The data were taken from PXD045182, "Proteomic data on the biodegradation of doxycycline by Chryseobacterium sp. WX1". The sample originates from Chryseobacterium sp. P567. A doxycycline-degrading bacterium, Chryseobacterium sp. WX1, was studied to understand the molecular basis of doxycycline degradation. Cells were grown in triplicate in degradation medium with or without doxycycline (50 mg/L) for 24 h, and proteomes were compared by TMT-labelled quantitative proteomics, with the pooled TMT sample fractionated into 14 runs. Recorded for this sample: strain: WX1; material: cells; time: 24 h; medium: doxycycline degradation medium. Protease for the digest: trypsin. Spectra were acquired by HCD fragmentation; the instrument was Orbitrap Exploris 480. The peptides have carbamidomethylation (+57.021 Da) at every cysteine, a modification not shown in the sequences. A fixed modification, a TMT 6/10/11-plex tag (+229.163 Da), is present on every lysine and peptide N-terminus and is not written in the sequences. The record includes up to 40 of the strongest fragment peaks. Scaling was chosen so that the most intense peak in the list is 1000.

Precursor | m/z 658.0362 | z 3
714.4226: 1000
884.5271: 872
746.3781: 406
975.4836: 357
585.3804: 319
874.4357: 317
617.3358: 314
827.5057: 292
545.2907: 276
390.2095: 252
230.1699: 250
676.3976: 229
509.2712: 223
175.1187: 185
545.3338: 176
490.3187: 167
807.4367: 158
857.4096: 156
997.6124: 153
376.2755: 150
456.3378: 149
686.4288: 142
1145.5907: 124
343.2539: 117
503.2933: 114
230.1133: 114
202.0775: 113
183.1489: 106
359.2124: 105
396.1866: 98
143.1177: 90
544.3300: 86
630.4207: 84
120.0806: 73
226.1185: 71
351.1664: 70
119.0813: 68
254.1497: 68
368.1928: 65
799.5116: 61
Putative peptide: LLEEIGLTQENLSQR
Confidence: almost certain
Next best: -
Modifications: only the fixed ones; Intensity explained: 70%; Residues whose order the peaks leave open: S13-Q14
Ion assignments: 175.1187 -> y1; 230.1133 -> int TQ; 230.1699 -> cleaved tag; 343.2539 -> b1; 390.2095 -> y3; 456.3378 -> b2; 503.2933 -> y4; 585.3804 -> b3; 617.3358 -> y5; 686.4288 -> a4; 714.4226 -> b4; 746.3781 -> y6; 799.5116 -> a5; 827.5057 -> b5; 857.4096 -> y7-NH3; 874.4357 -> y7; 884.5271 -> b6; 975.4836 -> y8; 997.6124 -> b7; 1145.5907 -> y10